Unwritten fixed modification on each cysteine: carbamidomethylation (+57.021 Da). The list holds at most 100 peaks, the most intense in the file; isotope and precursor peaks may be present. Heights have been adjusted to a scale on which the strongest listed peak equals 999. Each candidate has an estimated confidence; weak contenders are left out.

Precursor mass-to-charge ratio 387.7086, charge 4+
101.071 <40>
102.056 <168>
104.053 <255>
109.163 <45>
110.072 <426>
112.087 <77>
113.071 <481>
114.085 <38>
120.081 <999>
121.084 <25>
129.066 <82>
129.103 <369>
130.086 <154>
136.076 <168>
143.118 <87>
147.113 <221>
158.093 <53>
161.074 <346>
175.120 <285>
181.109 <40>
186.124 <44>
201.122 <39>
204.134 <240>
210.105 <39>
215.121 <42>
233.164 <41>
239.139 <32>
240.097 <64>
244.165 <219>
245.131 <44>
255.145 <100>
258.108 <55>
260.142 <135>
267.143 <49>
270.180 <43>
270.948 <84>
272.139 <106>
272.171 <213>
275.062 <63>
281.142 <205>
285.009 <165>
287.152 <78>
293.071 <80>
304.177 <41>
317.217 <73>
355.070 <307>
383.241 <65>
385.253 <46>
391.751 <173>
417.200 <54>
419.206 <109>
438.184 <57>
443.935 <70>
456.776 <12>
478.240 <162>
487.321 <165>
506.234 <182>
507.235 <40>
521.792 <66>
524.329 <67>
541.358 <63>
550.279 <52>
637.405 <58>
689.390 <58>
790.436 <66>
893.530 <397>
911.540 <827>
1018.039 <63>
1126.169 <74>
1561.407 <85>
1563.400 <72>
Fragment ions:
- 101.071: Q immonium
- 102.056: E immonium
- 104.053: M immonium
- 112.087: R-NH3 immonium
- 120.081: F immonium
- 121.084: F immonium isotope
- 158.093: y1-NH3
- 175.120: y1
- 210.105: b3++
- 240.097: internal-EQ-H2O
- 255.145: y2-NH3
- 258.108: internal-EQ
- 272.171: y2
- 287.152: b2-NH3
- 304.177: b2
- 383.241: y6-NH3++
- 385.253: y3
- 391.751: y6++
- 419.206: b3
- 478.240: a4
- 506.234: b4
- 507.235: b4 isotope
- 521.792: y8++
- 524.329: y4-NH3
- 541.358: y4
- 637.405: y5-NH3
- 893.530: y7-H2O
- 911.540: y7
Likeliest peptide: FRDSMEQIRIPR (prob. 99%)
PTMs: none | Monoisotopic mass: 1546.8038 Da | Precursor error: +0.9 ppm | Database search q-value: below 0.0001 | Protein: Glycine--tRNA ligase (glyQS, A0A0B7GZ58) | Protein positions: 424-435 | Neutral mass: 1546.805 Da | Order taken from the database: F1-R2, Q7-I8

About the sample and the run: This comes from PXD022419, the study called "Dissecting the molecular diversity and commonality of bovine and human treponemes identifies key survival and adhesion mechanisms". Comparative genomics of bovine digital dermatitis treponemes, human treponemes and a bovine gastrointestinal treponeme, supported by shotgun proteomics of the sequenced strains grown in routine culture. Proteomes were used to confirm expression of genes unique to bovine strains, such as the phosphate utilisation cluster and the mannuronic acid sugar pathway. Sample conditions: material: cell pellet. Proteolytic enzyme: trypsin. Instrument: Q Exactive.